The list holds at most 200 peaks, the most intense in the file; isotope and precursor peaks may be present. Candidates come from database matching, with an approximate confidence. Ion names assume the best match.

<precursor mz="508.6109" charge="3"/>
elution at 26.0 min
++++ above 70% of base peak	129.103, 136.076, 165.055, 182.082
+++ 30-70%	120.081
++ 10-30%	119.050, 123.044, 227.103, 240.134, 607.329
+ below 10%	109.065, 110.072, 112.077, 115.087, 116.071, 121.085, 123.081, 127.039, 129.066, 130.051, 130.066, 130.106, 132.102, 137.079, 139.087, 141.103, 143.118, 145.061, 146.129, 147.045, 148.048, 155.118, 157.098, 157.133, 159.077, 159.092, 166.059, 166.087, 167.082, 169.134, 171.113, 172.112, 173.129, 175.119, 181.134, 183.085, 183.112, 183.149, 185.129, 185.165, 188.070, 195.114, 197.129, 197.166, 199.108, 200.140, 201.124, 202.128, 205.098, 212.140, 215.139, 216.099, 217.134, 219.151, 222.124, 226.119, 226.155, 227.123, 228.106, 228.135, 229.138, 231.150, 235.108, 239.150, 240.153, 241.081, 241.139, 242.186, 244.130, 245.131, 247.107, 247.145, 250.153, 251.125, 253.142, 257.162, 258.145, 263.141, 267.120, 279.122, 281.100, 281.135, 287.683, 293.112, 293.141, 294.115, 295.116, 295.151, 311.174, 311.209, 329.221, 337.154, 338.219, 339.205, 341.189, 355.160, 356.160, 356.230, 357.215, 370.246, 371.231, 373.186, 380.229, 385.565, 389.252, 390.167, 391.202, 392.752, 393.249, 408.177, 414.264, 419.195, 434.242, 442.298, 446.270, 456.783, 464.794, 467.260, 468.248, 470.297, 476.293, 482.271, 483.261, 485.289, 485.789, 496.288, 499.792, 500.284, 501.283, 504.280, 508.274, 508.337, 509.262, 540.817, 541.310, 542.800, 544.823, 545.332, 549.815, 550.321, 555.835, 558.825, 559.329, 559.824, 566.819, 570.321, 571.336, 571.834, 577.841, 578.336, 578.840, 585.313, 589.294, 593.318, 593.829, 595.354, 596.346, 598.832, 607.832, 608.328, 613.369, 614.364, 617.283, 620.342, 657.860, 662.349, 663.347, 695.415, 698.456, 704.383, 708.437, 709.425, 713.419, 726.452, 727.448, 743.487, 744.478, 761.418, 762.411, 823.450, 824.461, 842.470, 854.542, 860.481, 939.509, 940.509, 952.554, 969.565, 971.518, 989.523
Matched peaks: 120.081 = Imm-F, 121.085 = Imm-F M+1, 129.103 = internal-VG-CO, 130.106 = internal-VG-CO M+1, 136.076 = Imm-Y, 137.079 = Imm-Y M+1, 145.061 = internal-GS, 157.098 = internal-VG, 173.129 = internal-SI-CO, 182.082 = y1, 183.085 = y1 M+1, 183.112 = internal-SI-H2O, 199.108 = internal-PE-CO, 200.140 = internal-QV-CO, 201.124 = internal-SI, 202.128 = internal-SI M+1, 217.134 = internal-FP-CO, 227.103 = internal-PE, 228.106 = internal-PE M+1, 228.135 = internal-QV, 229.138 = internal-QV M+1, 239.150 = b2-H2O, 240.134 = b2-NH3, 240.153 = b2-H2O M+1, 241.139 = b2-NH3 M+1, 242.186 = internal-LK, 244.130 = internal-KD, 245.131 = internal-FP, 257.162 = b2, 258.145 = internal-GSI, 293.112 = y2-H2O, 294.115 = y2-H2O M+1, 338.219 = b3-H2O, 339.205 = b3-NH3, 356.230 = b3, 357.215 = internal-LKD, 371.231 = internal-GSIL, 390.167 = y3-H2O, 391.202 = internal-KDF, 408.177 = y3, 470.297 = internal-ILKD, 482.271 = b5-H2O, 483.261 = b5-NH3, 485.289 = b9++, 485.789 = b9++ M+1, 500.284 = b5, 501.283 = b5 M+1, 504.280 = internal-LKDF, 549.815 = b10-H2O++, 558.825 = b10++, 559.329 = b10++ M+1, 595.354 = b6-H2O, 596.346 = b6-NH3, 598.832 = b11-NH3++, 613.369 = b6, 698.456 = a7, 708.437 = b7-H2O, 709.425 = b7-NH3, 726.452 = b7, 762.411 = prec++, 854.542 = b8, 952.554 = b9-NH3
Peptide call: KQVGSILKDFPEY (very strong)
Mass error: +5.1 ppm; Explained intensity: 55%; Bond coverage: 9 of 12; From protein: Putative Outer membrane protein, OmpA/MotB family (NITMOv2_0198, A0A0K2G6R5); Protein positions: 324-336; Residues the ladder does not order: K1-Q2, G4-S5, P11-E12

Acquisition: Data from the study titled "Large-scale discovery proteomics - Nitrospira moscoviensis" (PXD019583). Species: Nitrospira moscoviensis. Sample details: strain: M-1; genome: NZ_CP011801.1; material: cells; medium: NOB mineral salts medium with nitrite; setting: membrane bioreactor, steady state; extract: membrane protein fraction (DDM solubilised). Cleavage enzyme: chymotrypsin. Instrument of acquisition: Q Exactive.